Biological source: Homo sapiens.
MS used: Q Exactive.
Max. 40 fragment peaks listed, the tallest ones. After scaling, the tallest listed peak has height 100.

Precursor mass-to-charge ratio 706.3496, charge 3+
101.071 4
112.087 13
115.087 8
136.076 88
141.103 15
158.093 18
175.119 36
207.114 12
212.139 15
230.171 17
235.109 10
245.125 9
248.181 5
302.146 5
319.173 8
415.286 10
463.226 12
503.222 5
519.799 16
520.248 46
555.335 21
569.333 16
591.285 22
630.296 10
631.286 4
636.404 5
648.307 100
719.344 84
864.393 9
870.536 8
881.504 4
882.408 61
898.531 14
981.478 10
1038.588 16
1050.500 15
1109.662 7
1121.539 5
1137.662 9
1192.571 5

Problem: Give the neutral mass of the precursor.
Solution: Take the m/z, subtract 1.00728, multiply what remains by 3, and you get 2116.027 Da.

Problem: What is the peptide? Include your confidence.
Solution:
* (tmt)-ARPVSSAAS(ph)VYAGAGGSGSR - 99%

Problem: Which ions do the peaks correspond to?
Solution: imm R-NH3 at 112.087, imm Y at 136.076, y1-NH3 at 158.093, y1 at 175.119, internal YA-CO at 207.114, tag ion at 230.171, internal YA at 235.109, y2-NH3 at 245.125, y3-NH3 at 302.146, y3 at 319.173, y5 at 463.226, y6-NH3 at 503.222, b9-H3PO4(2+) at 519.799, y6 at 520.248, b10-H3PO4(2+) at 569.333, y7 at 591.285, y8-H2O at 630.296, y8-NH3 at 631.286, b4-NH3 at 636.404, y8 at 648.307, y9 at 719.344, y10-H2O at 864.393, a7 at 870.536, b7-NH3 at 881.504, y10 at 882.408, b7 at 898.531, y11 at 981.478, b9-H3PO4 at 1038.588, y12-H3PO4 at 1050.500, y13-H3PO4 at 1121.539, b10-H3PO4 at 1137.662, y14-H3PO4 at 1192.571